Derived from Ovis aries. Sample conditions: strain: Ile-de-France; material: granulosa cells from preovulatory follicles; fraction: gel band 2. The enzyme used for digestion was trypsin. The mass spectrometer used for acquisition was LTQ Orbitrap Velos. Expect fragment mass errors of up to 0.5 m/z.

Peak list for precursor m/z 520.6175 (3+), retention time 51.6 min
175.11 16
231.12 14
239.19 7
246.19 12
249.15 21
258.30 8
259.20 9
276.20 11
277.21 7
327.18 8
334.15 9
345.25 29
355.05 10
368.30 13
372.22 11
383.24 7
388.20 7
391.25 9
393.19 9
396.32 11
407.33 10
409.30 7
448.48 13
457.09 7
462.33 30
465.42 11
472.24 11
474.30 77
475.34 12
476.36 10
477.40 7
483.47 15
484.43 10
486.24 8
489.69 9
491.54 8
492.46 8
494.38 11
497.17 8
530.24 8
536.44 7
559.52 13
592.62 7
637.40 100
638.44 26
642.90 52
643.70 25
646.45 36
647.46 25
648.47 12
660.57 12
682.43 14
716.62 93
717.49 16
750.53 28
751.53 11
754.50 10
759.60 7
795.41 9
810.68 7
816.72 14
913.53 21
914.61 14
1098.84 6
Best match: KFWGKYLYEVAR
Match confidence: high
Modified residues: none; Chemical formula: C77H110N18O17; Theoretical neutral mass: 1558.8296 Da; Error: +0.7 ppm; Matched intensity: 53%; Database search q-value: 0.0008
Explained peaks: y1 175.11, y2 246.19, b2-H2O 258.30, b2-NH3 259.20, b2 276.20, y3 345.25, y7-H2O(2+) 448.48, b3 or b7(2+) 462.33, y4 474.30, y4+i 475.34, y5 637.40, y5+i 638.44, y10(2+) 642.90, y11(2+) 716.62, y6 750.53, y6+i 751.53, y7 913.53, y7+i 914.61, y9 1098.84